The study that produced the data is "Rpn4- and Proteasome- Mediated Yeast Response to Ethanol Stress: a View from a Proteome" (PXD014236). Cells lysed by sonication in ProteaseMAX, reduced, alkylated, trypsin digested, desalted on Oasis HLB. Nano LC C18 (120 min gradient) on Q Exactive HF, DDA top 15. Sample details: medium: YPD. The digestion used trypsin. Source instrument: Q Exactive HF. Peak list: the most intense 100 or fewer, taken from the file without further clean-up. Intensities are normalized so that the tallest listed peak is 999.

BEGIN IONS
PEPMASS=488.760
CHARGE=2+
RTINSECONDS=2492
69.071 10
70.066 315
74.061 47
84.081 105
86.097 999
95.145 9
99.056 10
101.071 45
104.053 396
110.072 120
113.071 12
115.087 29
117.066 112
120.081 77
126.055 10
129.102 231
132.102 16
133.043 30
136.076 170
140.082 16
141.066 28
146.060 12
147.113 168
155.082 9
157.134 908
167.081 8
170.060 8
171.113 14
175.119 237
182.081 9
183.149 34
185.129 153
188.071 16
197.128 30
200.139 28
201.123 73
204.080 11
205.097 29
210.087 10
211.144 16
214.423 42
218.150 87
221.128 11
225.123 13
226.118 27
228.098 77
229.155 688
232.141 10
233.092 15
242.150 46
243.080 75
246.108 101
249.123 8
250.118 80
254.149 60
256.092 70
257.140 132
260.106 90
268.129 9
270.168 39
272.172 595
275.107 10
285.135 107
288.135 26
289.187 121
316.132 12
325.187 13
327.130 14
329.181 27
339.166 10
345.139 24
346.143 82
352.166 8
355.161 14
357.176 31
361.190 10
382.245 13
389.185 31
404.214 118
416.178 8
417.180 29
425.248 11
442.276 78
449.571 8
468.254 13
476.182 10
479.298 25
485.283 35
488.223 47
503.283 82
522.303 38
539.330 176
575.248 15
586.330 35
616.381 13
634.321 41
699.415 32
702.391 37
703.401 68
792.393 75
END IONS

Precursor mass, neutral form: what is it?
With 1.00728 as the proton mass, (m/z − 1.00728) × 2 = 975.505 Da.

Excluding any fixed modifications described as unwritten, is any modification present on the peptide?
No.

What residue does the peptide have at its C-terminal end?
Lysine, i.e. K.

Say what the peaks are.
147.113: y1+, 218.150: y2+, 289.187: y3+, 404.214: y4+, 503.283: y5+, 634.321: y6+, 792.393: y8+, 185.129: b2+, 129.102: y1-H2O+, 200.139: y2-H2O+, 201.123: y2-NH3+, 254.149: b3-H2O+, 325.187: b4-H2O+, 157.134: a2+, 346.143: internal MVD, 357.176: internal VDAA, 389.185: internal SAMV, 417.180: internal AMVD, 84.081: imm K-NH3, 86.097: imm L/I, 104.053: imm M

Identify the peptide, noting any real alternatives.
AISAMVDAAK (prob. 99%)

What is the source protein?
Elongation factor 3A (YEF3, P16521), residues 152 to 161.

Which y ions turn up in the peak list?
y1, y2, y3, y4, y5, y6 and y8.

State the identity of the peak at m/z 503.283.
That peak, m/z 503.283, is y5+: the last 5 residues (VDAAK), charge 1+.

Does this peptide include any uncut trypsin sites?
Missed sites: 0.